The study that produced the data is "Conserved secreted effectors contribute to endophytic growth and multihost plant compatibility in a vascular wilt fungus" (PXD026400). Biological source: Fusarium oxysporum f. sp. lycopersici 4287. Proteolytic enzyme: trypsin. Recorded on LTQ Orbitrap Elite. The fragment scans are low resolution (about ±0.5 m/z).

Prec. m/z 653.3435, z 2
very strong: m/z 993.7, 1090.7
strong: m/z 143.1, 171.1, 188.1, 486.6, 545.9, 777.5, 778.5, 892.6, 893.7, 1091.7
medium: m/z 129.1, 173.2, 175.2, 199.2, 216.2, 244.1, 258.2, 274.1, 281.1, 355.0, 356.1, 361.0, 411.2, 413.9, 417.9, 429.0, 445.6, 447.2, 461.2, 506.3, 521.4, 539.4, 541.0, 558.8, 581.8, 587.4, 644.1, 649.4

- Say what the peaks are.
  175.2	y1 +R
486.6	y4 +VIV
649.4	y5 +Y
361.0	y6^2+ +A
777.5	y7 +G
892.6	y8 +D
993.7	y9 +T
1090.7	y10 +P
545.9	y10^2+
216.2	b2 +NT
587.4	y11-H2O^2+
199.2	b2-NH3
188.1	a2
778.5	y7 isotope
893.7	y8 isotope
1091.7	y10 isotope

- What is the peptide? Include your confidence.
  NTPTDGAYVIVR
Confidence: 0.99

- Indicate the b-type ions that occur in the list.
  b2.

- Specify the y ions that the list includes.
  y1, y4, y5, y6, y7, y8, y9 and y10.

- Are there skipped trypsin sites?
  None.

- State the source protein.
  LysM domain-containing protein (FOXG_17276, A0A0J9W9L3), residues 87 to 98.